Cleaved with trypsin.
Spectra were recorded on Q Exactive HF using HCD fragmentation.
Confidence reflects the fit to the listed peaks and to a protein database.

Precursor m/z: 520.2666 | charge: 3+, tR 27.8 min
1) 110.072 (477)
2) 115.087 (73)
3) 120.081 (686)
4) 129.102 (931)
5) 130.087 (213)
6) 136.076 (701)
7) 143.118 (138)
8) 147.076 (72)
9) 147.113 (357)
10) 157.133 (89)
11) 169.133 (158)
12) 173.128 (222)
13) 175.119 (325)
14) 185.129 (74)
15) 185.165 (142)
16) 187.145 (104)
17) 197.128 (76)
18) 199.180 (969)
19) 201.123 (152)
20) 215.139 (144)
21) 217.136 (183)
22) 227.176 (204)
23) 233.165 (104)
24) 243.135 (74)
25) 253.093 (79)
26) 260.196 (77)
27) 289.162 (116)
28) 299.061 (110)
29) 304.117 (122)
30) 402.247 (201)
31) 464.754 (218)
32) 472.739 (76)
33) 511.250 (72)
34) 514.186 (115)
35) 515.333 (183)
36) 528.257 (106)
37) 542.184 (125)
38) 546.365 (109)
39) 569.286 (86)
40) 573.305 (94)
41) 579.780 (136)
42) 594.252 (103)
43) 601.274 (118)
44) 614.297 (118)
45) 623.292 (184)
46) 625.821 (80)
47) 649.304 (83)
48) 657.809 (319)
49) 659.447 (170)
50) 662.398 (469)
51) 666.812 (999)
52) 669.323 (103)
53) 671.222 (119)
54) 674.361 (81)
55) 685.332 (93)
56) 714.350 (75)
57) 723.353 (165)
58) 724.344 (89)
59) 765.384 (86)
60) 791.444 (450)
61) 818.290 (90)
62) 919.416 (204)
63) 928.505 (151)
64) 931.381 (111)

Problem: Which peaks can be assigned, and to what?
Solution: 175.119 y1 +R, 289.162 y2 +N, 402.247 y3 +I, 515.333 y4 +I, 662.398 y5 +F, 791.444 y6 +E, 928.505 y7 +H, 464.754 y7^2, 579.780 y9^2 +DD, 623.292 y10^2 +S, 666.812 y11^2 +S, 723.353 y12^2 +I, 227.176 b2 +LI, 614.297 y10-H2O^2, 657.809 y11-H2O^2, 714.350 y12-H2O^2, 199.180 a2, 173.128 internal IS-CO, 201.123 internal IS, 253.093 internal DH, 110.072 imm(H), 120.081 imm(F)

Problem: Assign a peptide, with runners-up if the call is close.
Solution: LISSDDHEFIINR (99%)

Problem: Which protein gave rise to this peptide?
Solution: Elongin-C (pdam_00012748, A0A3M6TTH7, Pocillopora damicornis), residues 77 to 89; number of other genes with the same peptide: 1.